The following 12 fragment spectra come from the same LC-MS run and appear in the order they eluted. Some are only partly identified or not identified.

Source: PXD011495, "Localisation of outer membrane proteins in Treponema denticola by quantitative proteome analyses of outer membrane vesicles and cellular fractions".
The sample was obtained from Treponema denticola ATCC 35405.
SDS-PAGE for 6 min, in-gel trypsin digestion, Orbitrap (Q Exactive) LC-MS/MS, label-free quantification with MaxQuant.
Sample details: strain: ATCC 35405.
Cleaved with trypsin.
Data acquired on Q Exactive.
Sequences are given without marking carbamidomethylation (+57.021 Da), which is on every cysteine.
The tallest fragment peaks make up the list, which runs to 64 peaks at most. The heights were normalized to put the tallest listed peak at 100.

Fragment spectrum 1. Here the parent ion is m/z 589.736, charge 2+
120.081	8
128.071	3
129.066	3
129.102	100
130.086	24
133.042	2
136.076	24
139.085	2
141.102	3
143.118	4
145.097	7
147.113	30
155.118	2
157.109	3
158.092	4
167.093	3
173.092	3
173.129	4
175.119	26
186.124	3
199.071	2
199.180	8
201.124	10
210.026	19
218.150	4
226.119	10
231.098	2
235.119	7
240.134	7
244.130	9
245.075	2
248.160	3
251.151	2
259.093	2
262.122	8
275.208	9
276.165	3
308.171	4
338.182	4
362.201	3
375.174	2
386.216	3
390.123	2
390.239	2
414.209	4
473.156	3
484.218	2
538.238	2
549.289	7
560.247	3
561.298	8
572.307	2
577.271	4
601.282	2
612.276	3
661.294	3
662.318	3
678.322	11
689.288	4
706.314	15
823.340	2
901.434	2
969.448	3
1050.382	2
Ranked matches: none found
Observed mass: 1177.457 Da

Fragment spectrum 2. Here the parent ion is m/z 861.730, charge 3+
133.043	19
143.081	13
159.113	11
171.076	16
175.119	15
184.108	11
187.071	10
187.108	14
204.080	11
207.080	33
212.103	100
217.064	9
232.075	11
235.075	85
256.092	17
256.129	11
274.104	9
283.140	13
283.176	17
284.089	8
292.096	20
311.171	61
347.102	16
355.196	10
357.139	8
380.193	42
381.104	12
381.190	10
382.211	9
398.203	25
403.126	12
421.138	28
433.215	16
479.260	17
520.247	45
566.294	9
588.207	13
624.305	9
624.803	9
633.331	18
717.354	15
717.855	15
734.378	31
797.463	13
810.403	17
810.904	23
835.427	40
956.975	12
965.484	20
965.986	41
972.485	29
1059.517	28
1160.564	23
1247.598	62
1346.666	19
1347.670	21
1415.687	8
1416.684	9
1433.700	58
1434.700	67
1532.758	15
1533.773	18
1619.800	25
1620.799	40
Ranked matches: none found
Observed mass: 2582.168 Da

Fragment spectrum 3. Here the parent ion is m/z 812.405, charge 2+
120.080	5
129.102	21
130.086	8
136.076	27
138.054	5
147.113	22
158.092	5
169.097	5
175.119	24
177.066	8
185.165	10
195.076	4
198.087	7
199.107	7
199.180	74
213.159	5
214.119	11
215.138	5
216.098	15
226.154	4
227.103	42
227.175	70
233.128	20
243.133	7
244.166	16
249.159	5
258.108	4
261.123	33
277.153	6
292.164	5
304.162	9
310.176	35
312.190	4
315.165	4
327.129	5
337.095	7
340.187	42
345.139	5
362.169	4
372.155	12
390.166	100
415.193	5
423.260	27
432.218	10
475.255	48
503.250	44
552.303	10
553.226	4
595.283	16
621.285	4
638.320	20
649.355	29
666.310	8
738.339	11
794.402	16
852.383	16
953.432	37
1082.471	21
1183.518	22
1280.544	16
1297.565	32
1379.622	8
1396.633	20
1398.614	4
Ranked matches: no peptide assigned
Observed mass: 1622.795 Da

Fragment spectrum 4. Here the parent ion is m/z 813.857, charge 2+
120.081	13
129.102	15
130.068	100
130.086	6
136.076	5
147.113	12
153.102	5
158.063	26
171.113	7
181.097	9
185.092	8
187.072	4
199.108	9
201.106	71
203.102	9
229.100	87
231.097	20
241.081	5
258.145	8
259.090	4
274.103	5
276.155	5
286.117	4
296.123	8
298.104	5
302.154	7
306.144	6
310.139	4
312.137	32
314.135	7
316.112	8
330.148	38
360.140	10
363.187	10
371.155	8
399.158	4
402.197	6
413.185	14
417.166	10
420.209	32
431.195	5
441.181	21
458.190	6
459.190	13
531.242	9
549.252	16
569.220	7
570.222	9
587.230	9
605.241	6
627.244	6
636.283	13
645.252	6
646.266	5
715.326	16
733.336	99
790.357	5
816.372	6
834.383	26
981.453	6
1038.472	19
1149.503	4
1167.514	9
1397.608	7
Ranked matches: unassigned
Observed mass: 1625.699 Da

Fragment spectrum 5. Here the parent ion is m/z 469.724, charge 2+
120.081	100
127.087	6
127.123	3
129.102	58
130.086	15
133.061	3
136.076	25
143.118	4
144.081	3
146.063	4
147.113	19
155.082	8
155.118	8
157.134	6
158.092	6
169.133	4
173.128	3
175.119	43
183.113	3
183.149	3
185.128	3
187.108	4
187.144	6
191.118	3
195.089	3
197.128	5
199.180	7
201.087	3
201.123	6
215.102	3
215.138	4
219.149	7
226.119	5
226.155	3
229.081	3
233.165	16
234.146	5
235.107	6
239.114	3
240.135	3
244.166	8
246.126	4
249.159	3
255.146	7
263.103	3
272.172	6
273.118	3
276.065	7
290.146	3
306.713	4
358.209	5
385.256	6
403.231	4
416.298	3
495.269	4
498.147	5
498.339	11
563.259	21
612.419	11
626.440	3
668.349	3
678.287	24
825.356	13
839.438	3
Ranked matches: {"LFDCLDR": 0.95}
Monoisotopic mass: 937.4328 Da; From protein: DNA-binding response regulator (TDE_0033, Q73RQ2); Observed mass: 937.433 Da; Order not shown by the fragments: none
Identified fragments: 120.081 is imm. F, 158.092 is y1-NH3, 175.119 is y1, 233.165 is a2, 235.107 is internal-FD-CO, 263.103 is internal-FD, 273.118 is y2-NH3, 276.065 is internal-DC, 290.146 is y2, 403.231 is y3, 563.259 is y4, 678.287 is y5, 825.356 is y6

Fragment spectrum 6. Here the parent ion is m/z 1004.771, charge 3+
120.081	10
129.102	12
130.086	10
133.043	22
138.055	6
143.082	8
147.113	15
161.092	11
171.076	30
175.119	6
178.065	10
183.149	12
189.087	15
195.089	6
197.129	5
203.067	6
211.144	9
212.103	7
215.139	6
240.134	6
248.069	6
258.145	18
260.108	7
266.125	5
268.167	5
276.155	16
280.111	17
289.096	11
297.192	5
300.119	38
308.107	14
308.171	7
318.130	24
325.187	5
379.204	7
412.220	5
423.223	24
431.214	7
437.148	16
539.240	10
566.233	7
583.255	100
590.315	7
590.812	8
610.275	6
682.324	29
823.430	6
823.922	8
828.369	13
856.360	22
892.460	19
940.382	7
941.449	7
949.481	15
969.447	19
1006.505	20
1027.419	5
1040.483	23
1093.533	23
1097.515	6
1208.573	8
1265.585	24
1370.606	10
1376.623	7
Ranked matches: not identified
Observed mass: 3011.291 Da

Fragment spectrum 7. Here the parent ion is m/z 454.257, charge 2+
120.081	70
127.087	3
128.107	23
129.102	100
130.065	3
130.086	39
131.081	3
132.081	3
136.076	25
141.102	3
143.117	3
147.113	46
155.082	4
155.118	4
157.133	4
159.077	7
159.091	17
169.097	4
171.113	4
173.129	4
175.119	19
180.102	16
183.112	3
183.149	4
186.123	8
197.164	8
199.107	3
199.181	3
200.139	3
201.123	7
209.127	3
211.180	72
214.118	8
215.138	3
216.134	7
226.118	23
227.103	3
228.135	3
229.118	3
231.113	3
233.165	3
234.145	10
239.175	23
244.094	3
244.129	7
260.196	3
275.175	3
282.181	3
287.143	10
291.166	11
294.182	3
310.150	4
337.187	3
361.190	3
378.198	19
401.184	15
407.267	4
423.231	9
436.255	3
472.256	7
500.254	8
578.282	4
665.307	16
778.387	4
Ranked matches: unidentified
Observed mass: 906.499 Da

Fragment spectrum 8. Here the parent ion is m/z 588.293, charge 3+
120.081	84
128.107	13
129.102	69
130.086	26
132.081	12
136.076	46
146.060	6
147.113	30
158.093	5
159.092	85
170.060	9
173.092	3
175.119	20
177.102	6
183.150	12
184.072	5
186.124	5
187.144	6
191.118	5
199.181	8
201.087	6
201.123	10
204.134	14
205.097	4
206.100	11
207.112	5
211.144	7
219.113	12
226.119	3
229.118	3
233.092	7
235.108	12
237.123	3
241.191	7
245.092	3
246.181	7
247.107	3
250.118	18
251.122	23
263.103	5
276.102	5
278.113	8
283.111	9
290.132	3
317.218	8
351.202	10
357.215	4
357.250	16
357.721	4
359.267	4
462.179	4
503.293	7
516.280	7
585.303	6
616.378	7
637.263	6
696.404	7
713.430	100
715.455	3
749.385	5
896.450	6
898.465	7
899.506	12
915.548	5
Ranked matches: {"M(+15.99)YADFGFAEDKILVK": 0.30, "another sequence or form": 0.70}
Observed mass: 1761.857 Da
Identified fragments: 120.081 is imm. F, 129.102 is y1-H2O, 130.086 is y1-NH3, 136.076 is imm. Y, 147.113 is y1, 246.181 is y2, 247.107 is b2-CH4SO, 283.111 is a2, 357.215 is internal-DKI, 359.267 is y3, 637.263 is b11-H2O++, 915.548 is y8

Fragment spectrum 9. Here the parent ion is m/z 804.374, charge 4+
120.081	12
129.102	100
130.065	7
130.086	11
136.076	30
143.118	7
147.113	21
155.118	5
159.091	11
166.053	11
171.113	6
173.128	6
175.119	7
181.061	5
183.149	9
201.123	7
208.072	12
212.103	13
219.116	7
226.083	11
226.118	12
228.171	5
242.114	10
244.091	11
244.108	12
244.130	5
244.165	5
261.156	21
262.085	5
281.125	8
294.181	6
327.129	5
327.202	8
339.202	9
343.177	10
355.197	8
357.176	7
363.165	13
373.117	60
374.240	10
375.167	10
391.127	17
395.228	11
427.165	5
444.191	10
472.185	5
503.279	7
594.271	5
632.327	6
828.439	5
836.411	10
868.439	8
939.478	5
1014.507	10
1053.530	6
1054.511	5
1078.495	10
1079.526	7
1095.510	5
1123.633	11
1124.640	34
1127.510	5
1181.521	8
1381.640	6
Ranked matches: none found
Observed mass: 3213.467 Da

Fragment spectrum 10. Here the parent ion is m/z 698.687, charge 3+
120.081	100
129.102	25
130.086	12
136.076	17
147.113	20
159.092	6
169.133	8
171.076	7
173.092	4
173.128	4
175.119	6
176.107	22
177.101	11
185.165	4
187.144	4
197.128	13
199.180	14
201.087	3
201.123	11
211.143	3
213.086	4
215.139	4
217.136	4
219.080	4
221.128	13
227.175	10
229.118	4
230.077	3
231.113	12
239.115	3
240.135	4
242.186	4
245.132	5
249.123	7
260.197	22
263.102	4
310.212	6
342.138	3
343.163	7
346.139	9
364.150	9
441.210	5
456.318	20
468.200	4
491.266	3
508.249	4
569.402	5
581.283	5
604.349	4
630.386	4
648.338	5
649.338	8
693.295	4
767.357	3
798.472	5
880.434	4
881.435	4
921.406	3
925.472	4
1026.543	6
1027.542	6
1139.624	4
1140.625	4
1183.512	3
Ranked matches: {"GFYTHSVEFDLNDLPVLK": 0.90}
Monoisotopic mass: 2093.0470 Da; From protein: ATPase family protein (TDE_0229, Q73R62); Observed mass: 2093.039 Da; Order not shown by the fragments: G1-S6, V7-E8, F9-D10, N12-D13, P15-V16
Identified fragments: 120.081 is imm. F, 129.102 is y1-H2O, 130.086 is y1-NH3, 136.076 is imm. Y, 147.113 is y1, 169.133 is internal-PV-CO, 177.101 is a2, 197.128 is internal-PV, 201.123 is internal-VE-CO, 211.143 is internal-LP, 229.118 is internal-VE, 230.077 is internal-ND, 239.115 is internal-TH, 242.186 is y2-H2O, 260.197 is y2, 263.102 is internal-FD, 310.212 is internal-LPV, 343.163 is internal-DLN, 456.318 is y4, 569.402 is y5, 693.295 is b6, 798.472 is y7, 921.406 is b8, 1183.512 is b10

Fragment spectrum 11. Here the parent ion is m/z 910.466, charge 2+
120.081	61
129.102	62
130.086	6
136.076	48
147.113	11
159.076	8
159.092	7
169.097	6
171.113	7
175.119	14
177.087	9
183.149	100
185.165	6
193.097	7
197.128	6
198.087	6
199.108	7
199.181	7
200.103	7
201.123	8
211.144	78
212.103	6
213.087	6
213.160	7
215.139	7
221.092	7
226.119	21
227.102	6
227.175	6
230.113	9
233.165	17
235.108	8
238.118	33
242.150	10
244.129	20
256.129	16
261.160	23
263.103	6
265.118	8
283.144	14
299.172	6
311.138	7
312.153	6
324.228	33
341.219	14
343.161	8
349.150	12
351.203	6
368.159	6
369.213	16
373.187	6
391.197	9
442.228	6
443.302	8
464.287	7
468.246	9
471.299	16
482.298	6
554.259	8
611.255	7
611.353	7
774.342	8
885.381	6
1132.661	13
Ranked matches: {"GTPIIFIQGYFDKYTG": 0.75, "another sequence or form": 0.25}
Observed mass: 1818.917 Da
Identified fragments: 120.081 is imm. F, 136.076 is imm. Y, 159.076 is b2, 177.087 is y2, 238.118 is b3-H2O, 256.129 is b3, 299.172 is internal-IQG, 324.228 is internal-PII, 341.219 is a4, 349.150 is internal-QGY, 351.203 is b4-H2O, 368.159 is internal-GYF, 369.213 is b4, 391.197 is internal-FDK, 464.287 is b5-H2O, 468.246 is y4, 471.299 is internal-PIIF, 482.298 is b5, 554.259 is internal-YFDK, 611.353 is b6-H2O

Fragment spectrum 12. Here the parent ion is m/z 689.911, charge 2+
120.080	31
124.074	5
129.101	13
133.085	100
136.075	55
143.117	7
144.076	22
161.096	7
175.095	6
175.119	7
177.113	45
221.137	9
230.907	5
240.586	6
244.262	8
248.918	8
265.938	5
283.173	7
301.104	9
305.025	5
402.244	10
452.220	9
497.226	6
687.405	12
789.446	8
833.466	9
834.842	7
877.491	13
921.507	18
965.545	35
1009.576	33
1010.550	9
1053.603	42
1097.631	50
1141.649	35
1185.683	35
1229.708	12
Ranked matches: none found
Observed mass: 1377.807 Da